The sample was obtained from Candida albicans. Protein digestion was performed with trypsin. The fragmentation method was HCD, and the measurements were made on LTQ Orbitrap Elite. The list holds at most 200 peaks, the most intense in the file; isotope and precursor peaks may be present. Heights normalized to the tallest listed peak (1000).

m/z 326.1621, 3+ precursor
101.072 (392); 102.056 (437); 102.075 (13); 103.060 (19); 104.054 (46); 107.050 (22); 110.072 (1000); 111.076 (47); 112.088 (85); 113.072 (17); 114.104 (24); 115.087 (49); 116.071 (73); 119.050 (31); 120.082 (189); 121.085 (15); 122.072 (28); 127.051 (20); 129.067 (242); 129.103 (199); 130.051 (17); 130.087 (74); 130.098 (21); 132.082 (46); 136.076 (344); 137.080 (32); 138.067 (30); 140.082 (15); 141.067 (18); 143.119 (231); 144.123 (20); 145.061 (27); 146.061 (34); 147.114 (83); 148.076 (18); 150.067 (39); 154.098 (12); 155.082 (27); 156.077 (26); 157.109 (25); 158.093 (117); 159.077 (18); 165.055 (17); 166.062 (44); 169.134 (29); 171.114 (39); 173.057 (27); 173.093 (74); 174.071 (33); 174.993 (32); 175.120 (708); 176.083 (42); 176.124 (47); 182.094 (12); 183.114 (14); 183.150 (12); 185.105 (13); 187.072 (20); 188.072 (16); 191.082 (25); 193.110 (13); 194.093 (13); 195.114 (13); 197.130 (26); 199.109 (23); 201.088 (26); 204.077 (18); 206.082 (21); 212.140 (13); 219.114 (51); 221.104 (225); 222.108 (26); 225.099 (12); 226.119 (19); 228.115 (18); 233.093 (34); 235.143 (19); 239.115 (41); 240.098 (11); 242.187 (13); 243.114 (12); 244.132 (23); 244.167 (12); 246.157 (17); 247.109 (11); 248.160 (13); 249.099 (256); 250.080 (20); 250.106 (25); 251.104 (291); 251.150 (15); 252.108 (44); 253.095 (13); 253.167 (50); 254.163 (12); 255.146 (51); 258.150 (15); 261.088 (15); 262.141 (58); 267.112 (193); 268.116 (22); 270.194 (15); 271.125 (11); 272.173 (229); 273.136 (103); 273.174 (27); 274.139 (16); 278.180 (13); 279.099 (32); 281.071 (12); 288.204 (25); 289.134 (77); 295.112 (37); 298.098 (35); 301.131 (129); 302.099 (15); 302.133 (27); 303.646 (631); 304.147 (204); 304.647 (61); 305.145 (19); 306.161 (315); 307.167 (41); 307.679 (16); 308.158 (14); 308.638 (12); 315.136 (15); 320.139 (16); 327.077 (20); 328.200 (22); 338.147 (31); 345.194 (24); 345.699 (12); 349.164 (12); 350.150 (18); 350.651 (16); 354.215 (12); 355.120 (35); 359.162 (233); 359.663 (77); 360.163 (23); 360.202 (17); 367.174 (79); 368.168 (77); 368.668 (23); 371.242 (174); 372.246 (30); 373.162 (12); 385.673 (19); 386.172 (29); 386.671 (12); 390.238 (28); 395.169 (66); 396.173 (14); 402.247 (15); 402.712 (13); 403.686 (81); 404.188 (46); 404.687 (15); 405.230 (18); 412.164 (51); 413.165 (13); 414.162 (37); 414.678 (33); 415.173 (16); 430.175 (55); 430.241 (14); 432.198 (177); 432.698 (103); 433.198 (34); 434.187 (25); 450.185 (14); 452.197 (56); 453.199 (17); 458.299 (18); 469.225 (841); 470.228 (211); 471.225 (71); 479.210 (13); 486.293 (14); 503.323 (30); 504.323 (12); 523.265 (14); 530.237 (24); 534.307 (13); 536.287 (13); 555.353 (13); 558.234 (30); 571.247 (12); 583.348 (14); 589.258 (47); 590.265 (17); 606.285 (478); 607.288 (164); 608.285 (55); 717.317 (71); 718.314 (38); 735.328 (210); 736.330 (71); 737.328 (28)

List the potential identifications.
IGAEHYMR
Confidence in the match: near certain

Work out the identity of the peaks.
101.072	internal GA-CO
102.056	imm(E)
102.075	internal GA-CO iso1
103.060	imm(E) iso1
104.054	imm(M)
110.072	imm(H)
111.076	imm(H) iso1
112.088	imm(R-NH3)
129.067	internal GA
136.076	imm(Y)
137.080	imm(Y) iso1
143.119	a2
144.123	a2 iso1
157.109	y1-H2O
158.093	y1-NH3
171.114	b2
173.093	internal AE-CO
175.120	y1
176.124	y1 iso1
201.088	internal AE
239.115	internal EH-CO
249.099	internal EH-H2O
267.112	internal EH
268.116	internal EH iso1
273.136	internal HY-CO
274.139	internal HY-CO iso1
289.134	y2-NH3
295.112	internal YM
301.131	internal HY
302.133	internal HY iso1
303.646	y4 2+
304.147	y4 2+ iso1
304.647	y4 2+ iso2
305.145	y4 2+ iso3
306.161	y2
307.167	y2 iso1
320.139	internal AEH-H2O
338.147	internal AEH
359.162	y5-H2O 2+
359.663	y5-H2O 2+ iso1
360.163	y5-H2O 2+ iso2
368.168	y5 2+
368.668	y5 2+ iso1
395.169	y6-NH3 2+
403.686	y6 2+
404.188	y6 2+ iso1
404.687	y6 2+ iso2
412.164	internal EHY-H2O
413.165	internal EHY-H2O iso1
430.175	internal EHY
432.198	y7 2+
432.698	y7 2+ iso1
433.198	y7 2+ iso2
452.197	y3-NH3
453.199	y3-NH3 iso1
469.225	y3
470.228	y3 iso1
589.258	y4-NH3
590.265	y4-NH3 iso1
606.285	y4
607.288	y4 iso1
608.285	y4 iso2
717.317	y5-H2O
718.314	y5-H2O iso1
735.328	y5
736.330	y5 iso1
737.328	y5 iso2

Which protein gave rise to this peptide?
High-affinity glucose transporter 1 (HGT1, A0A1D8PCL1), residues 54 to 61.

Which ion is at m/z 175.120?
The peak at m/z 175.120 is assigned to y1, which represents the last residue (R), charge 1+.

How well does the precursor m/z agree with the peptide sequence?
Calculated m/z: 326.1605; error: +4.9 ppm.